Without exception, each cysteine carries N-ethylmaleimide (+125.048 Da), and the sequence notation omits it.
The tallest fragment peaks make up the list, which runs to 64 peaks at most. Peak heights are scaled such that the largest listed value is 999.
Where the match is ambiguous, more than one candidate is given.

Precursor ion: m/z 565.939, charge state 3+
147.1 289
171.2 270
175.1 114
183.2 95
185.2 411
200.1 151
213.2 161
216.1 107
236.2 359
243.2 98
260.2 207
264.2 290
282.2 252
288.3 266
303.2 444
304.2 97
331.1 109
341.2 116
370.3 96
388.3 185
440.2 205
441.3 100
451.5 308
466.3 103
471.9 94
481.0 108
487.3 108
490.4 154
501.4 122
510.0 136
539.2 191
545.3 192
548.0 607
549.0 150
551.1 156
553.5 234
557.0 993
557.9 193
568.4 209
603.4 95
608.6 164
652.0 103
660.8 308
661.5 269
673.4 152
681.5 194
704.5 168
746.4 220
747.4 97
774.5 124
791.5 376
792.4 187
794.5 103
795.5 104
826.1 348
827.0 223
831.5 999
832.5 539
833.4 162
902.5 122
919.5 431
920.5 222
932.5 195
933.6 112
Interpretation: CFSQSSHLIQHQR
Chance of being right: 0.99
Mods: only the fixed ones; Molecular formula: C72H110N24O22S; Intensity explained: 17%; Backbone bonds with an ion: 10 of 12; Measured neutral mass: 1694.795 Da
Fragment matches:
- y1, 175.1
- y2, 303.2
- y3, 440.2
- b7^2, 451.5
- y7^2, 466.3
- y8^2, 510.0
- y9^2, 553.5
- y4, 568.4
- y11^2, 660.8
- y5, 681.5
- y6, 794.5
- b7, 902.5

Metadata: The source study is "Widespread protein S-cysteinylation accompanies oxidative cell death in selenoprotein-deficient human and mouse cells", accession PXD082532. The study covers Homo sapiens and Mus musculus. The sample: extract: in-gel tryptic digest. The digesting enzyme was trypsin. Acquisition: HCD on Orbitrap Fusion Lumos. The fragment scans are low resolution (about ±0.5 m/z).